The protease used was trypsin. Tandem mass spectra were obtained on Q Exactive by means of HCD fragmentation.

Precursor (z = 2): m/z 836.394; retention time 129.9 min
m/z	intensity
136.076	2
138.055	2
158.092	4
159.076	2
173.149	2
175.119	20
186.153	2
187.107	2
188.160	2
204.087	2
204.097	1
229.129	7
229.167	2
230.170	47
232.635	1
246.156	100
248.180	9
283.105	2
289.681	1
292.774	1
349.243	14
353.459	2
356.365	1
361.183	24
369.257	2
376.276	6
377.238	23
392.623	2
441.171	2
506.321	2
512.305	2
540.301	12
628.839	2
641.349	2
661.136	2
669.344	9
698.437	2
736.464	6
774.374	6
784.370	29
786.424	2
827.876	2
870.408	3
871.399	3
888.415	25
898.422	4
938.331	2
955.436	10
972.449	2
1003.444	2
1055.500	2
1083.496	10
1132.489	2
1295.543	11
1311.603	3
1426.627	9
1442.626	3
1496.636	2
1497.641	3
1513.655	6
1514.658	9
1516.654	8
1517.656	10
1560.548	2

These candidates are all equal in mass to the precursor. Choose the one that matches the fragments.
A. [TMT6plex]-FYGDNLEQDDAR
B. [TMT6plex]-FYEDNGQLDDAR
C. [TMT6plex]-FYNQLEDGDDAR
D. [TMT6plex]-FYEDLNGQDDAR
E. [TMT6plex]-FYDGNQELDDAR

Option B. Ion types: b and y; matched: 10 for A, 16 for B, 10 for C, 14 for D and 11 for E.

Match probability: 0.99
Interpreted peaks: Y immonium at 136.076; y1-NH3 at 158.092; y1 at 175.119; y2-NH3 at 229.129; tag ion at 230.170; y2 at 246.156; a1 at 349.243; y3 at 361.183; b1 at 377.238; a2 at 512.305; b2 at 540.301; a3 at 641.349; b3 at 669.344; y7 at 774.374; b4 at 784.370; precursor-NH3^2+ at 827.876; y8-H2O at 870.408; y8 at 888.415; b6 at 955.436; y9 at 1003.444; a7 at 1055.500; b7 at 1083.496; y10 at 1132.489; y11 at 1295.543; b9 at 1311.603; b10 at 1426.627